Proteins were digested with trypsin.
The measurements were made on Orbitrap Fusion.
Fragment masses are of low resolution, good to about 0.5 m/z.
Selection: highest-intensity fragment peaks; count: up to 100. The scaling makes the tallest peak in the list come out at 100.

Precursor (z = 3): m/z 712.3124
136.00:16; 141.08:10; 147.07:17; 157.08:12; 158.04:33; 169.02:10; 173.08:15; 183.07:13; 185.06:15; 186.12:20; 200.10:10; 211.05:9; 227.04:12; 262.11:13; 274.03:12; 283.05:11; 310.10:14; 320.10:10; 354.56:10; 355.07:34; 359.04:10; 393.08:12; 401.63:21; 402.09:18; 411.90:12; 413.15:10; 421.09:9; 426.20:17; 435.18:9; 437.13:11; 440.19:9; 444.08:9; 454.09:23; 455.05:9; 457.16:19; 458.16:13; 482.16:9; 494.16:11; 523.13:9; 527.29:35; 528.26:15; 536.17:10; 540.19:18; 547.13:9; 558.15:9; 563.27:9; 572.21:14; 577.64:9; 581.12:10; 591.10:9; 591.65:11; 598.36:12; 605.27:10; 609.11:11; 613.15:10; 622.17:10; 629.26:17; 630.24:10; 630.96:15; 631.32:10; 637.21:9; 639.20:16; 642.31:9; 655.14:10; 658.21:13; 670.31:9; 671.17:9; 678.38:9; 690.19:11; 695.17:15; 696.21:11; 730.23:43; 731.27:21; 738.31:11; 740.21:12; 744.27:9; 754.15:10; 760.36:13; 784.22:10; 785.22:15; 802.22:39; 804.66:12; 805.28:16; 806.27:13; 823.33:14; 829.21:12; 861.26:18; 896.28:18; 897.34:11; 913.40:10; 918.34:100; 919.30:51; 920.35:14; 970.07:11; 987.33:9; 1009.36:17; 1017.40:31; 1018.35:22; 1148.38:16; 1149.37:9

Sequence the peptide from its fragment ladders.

Precursor m/z 712.3124 at 3+ works out to 2133.915 Da neutral mass.

Series: y; read from: C-terminus; start: water plus a proton (19.018):
y1 147.07: +128.05 = K/Q
y2 310.10: +163.03 = Y
y3 457.16: +147.06 = F
y4 572.21: +115.05 = D
y5 629.26: +57.05 = G
y6 730.23: +100.97 = T
y7 861.26: +131.03 = M
y8 918.34: +57.08 = G
y9 1017.40: +99.06 = V
y10 1148.38: +130.98 = M
Final y -> MH+: 986.54 = residues left unassigned

Here is the b series, read from the N-terminus and starting from a proton (1.007):
b2 186.12: +185.11 = a mass that would fit A + N, or G + K/Q
b3 283.05: +96.93 = P
b5 540.19: +257.14 = a mass that would fit A + W, or C(+57.02) + P, or E + K/Q, or R + T
b6 639.20: +99.01 = V
b 987.33: +348.13 = residues left unassigned

Result: [185.11 Da]P[257.14 Da]V[348.13 Da]MVGMTGDFY(K/Q), incomplete where a mass is shown.

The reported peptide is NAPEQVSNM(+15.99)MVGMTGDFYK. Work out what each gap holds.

NA accounts for the 185.11 gap (calc. 185.080).
EQ accounts for the 257.14 gap (calc. 257.101).
SNM(+15.99) accounts for the 348.13 gap (calc. 348.110).
Whole peptide: calculated 2133.917 Da, measured 2133.915.

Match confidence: 95%
Peak labels:
- 136.00: Imm-Y
- 147.07: y1
- 158.04: a2
- 169.02: b2-NH3
- 186.12: b2
- 283.05: b3
- 310.10: y2
- 440.19: y3-NH3
- 457.16: y3
- 494.16: b9 2+
- 523.13: b5-NH3
- 540.19: b5
- 572.21: y4
- 622.17: b6-NH3
- 629.26: y5
- 639.20: b6
- 730.23: y6
- 731.27: y6 isotope
- 823.33: b8-NH3
- 861.26: y7
- 913.40: b17 2+
- 918.34: y8
- 919.30: y8 isotope
- 987.33: b9
- 1017.40: y9
- 1018.35: y9 isotope
- 1148.38: y10
- 1149.37: y10 isotope